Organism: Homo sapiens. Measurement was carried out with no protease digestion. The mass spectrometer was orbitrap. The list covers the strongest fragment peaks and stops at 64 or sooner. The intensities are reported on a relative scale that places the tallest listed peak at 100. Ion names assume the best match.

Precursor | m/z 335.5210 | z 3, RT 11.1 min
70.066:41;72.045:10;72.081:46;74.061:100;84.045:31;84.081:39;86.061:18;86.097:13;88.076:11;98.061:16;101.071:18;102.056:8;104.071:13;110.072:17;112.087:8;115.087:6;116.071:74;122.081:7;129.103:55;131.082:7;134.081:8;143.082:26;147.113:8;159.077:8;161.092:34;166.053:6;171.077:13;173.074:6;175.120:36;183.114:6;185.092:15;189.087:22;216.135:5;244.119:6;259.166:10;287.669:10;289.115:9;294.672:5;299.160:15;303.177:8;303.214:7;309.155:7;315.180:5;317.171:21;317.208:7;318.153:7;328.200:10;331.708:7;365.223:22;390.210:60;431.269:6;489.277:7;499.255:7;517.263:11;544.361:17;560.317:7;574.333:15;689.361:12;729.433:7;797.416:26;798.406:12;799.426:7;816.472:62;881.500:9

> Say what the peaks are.
y1^2 = 74.061, imm Q-NH3 = 84.045, imm K-NH3 = 84.081, imm L/I = 86.097, imm Q = 101.071, imm R-NH3 = 112.087, y1-H2O = 129.103, y1 = 147.113, a2 = 161.092, b2-H2O = 171.077, b2 = 189.087, y5-NH3^2 = 328.200, y6^2 = 365.223, y3 = 431.269, y4 = 544.361, y6 = 729.433, y7 = 816.472

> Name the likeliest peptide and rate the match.
STSGQIRQK
Probability correct: 0.98

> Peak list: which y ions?
y1, y3, y4, y6 and y7.

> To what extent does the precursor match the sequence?
The calculated m/z equals 335.5210; accordingly, the error equals +0.1 ppm.

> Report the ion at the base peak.
The ion observed at m/z 74.061 is y1^2. It represents the last residue (K), charge 2+.

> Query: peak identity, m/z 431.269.
The ion y3 gives the peak at m/z 431.269; it corresponds to the last 3 residues (RQK), charge 1+.